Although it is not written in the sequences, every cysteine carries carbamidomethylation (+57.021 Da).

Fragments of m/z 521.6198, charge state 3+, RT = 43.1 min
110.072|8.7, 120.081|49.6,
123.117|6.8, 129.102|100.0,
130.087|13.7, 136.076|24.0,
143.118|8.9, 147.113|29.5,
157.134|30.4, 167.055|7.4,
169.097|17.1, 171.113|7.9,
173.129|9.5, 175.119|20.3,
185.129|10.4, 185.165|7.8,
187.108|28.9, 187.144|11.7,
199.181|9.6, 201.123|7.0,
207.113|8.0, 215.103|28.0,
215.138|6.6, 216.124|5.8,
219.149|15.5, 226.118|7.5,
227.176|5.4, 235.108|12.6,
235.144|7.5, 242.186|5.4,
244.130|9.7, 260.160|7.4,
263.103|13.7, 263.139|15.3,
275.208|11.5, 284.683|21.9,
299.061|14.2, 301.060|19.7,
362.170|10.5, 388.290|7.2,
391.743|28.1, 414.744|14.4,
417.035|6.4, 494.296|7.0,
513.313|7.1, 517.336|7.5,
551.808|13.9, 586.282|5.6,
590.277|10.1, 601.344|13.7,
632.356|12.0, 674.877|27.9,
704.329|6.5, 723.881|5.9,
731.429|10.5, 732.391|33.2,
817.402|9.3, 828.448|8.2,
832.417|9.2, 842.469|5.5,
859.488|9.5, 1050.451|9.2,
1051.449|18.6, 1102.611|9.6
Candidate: VDFVDKQVDELKK, almost certain
Precursor mass error: +1.5 ppm
Intensity explained: 48%
Cleavages seen: 12 of 12
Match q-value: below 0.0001
Species: Ectocarpus siliculosus
Neutral mass: 1561.838 Da
Assigned peaks: 120.081: immonium F, 129.102: y1-18, 130.087: y1-17, 147.113: y1, 187.108: a2, 215.103: b2, 275.208: y2, 362.170: b3, 388.290: y3, 494.296: y8^2+, 517.336: y4, 551.808: y9^2+, 601.344: y10^2+, 632.356: y5, 674.877: y11^2+, 723.881: y12-17^2+, 731.429: y6, 732.391: y12^2+, 832.417: b7, 842.469: y7-17, 859.488: y7, 1102.611: y9

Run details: Origin (species): Ectocarpus siliculosus. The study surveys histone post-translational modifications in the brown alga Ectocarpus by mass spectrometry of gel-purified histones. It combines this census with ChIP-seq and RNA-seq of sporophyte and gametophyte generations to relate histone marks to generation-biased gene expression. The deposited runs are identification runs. Sample details: strain: Ec32; material: histones from isolated nuclei; extract: acid-extracted histones, SDS-PAGE gel band, protease digest. Cleavage enzyme: trypsin. Instrument used: Q Exactive HF-X. Fragmentation used: HCD.